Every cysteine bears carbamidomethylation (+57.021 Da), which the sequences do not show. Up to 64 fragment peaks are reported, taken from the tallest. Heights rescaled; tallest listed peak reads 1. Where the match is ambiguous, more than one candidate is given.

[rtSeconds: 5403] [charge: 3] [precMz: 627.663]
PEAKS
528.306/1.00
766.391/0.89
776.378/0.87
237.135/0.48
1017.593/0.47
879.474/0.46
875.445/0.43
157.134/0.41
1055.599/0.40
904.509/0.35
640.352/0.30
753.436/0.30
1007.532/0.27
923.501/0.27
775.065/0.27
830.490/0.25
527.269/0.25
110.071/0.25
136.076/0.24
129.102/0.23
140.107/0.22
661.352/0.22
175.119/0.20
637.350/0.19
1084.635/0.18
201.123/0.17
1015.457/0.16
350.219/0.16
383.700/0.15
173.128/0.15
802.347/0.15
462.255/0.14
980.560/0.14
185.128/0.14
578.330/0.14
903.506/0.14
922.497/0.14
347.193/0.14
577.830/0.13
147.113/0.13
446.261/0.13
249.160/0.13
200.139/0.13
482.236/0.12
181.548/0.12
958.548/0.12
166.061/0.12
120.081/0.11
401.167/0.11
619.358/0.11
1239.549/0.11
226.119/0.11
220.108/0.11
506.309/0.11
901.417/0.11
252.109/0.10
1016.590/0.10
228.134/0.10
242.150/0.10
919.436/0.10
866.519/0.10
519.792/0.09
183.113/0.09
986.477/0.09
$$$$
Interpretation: GGHAAYSSAVNILLGHGTR (prob. 99%)
Monoisotopic mass: 1879.9653 Da | Bond coverage: 9 of 18 | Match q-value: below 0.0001 | Organism: Homo sapiens | Observed mass: 1879.967 Da
Fragment assignments: 175.119 y1+, 527.269 y5+, 640.352 y6+, 753.436 y7+, 866.519 y8+, 980.560 y9+, 619.358 y12++, 252.109 b3+, 802.347 b9+, 901.417 b10+, 1015.457 b11+, 766.391 b16-NH3++, 110.071 imm. H, 136.076 imm. Y

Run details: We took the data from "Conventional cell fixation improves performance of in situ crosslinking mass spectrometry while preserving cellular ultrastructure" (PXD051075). Organisms in this study: Escherichia coli and Homo sapiens. The study tests whether pre-fixing cells with 4% formaldehyde, optionally followed by Triton X-100 permeabilization, preserves cell structure and improves in situ protein labeling and crosslinking for crosslinking mass spectrometry. These runs are monovalent NHS-ester labeling experiments in A549 lung carcinoma cells, comparing live cells with formaldehyde-fixed and fixed plus permeabilized cells, to measure the percent of the proteome labeled. Conditions of this sample: strain: A549; material: cells; treatment: 4% formaldehyde fixation; dose: 1 mM labeling reagent; time: 30 min labeling; medium: Ham's F-12K with 10% FBS. The proteins had been digested by trypsin. Instrument = Orbitrap Eclipse; fragmentation = HCD.